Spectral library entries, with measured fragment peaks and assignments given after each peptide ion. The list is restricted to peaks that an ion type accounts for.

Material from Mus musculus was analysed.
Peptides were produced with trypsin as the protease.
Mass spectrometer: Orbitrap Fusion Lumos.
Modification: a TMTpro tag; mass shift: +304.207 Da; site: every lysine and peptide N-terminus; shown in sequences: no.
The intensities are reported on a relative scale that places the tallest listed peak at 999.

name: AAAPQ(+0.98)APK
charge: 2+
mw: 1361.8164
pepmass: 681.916
Mz: [141.102, 169.097, 298.140, 305.214, 348.257, 376.251, 419.293, 447.289, 451.320, 490.331, 518.325, 587.383, 615.378, 748.452, 845.505, 912.510, 916.542, 987.579]
intensity: [32, 53, 34, 195, 190, 773, 107, 874, 290, 44, 261, 104, 346, 999, 392, 90, 555, 209]
annotation: ["int. AP-CO", "int. AP", "int. APQ(+0.98)", "whole tag", "a1+", "b1+", "a2+", "b2+", "y1+", "a3+", "b3+", "a4+", "b4+", "y4+", "y5+", "b7+", "y6+", "y7+"]
Match confidence: strong, 90%

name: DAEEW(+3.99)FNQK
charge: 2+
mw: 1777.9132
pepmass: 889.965
Mz: [120.080, 305.214, 420.241, 451.319, 491.277, 579.377, 620.320, 693.420, 749.363, 840.488, 939.435, 1013.537, 1086.502, 1200.544, 1328.604]
intensity: [273, 716, 997, 999, 282, 490, 687, 718, 607, 383, 905, 294, 438, 429, 275]
annotation: ["Imm-F", "whole tag", "b1+", "y1+", "b2+", "y2+", "b3+", "y3+", "b4+", "y4+", "b5+", "y5-NH3+", "b6+", "b7+", "b8+"]
Match confidence: strong, 90%